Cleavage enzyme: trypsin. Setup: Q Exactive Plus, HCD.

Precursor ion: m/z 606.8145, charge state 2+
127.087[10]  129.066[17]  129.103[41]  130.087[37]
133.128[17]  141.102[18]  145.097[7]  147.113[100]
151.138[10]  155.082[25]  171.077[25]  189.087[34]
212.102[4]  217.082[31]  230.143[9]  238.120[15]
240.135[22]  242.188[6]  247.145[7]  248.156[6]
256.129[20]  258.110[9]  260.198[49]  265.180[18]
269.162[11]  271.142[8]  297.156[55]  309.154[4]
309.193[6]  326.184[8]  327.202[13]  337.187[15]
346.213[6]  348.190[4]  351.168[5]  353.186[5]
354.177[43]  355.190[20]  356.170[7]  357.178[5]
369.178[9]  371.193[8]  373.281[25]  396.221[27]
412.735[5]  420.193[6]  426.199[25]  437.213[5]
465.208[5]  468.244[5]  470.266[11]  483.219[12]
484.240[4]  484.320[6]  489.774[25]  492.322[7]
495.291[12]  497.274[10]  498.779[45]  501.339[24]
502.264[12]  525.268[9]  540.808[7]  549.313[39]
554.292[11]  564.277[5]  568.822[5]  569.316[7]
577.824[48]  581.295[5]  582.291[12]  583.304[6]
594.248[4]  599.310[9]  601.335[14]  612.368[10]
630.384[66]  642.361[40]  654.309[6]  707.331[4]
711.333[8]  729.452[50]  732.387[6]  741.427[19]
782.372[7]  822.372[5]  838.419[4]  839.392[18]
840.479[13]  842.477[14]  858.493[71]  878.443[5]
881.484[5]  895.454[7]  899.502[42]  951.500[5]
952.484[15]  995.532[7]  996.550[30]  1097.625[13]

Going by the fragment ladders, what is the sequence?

Precursor m/z 606.8145 at 2+ works out to 1211.614 Da neutral mass.

Series: y; read from: C-terminus; start: water plus a proton (19.018):
y1 151.138: +132.120 = K(+4.03)
y2 265.180: +114.042 = N
y3 396.221: +131.041 = M
y4 495.291: +99.070 = V
y5 642.361: +147.070 = F
y6 741.427: +99.066 = V
y7 842.477: +101.050 = T
y8 899.502: +57.025 = G
y9 996.550: +97.048 = P
From the end of the y ladder to the whole peptide (MH+): 216.07 = a gap that could be D + T, or E + S

Combined: (216.07 Da)PGTVFVMNK[+4.0251]. These steps give only the mass of each gap.

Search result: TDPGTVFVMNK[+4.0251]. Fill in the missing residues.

TD weighs 216.075, for the gap of 216.07.
The whole peptide comes to 1211.616 Da, against 1211.614 measured.

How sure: 0.99
Assigned peaks: 498.779 -> y9^2+, 899.502 -> y8, 642.361 -> y5, 189.087 -> a2, 217.082 -> b2, 996.550 -> y9, 396.221 -> y3, 489.774 -> y9-H2O^2+, 256.129 -> internal PGT, 741.427 -> y6, 265.180 -> y2, 133.128 -> y1-H2O, 238.120 -> internal PGT-H2O, 842.477 -> y7, 601.335 -> internal PGTVFV, 502.264 -> internal PGTVF, 495.291 -> y4, 151.138 -> y1, 346.213 -> internal VFV, 248.156 -> y2-NH3, 881.484 -> y8-H2O, 412.735 -> y7-H2O^2+, 348.190 -> internal TVF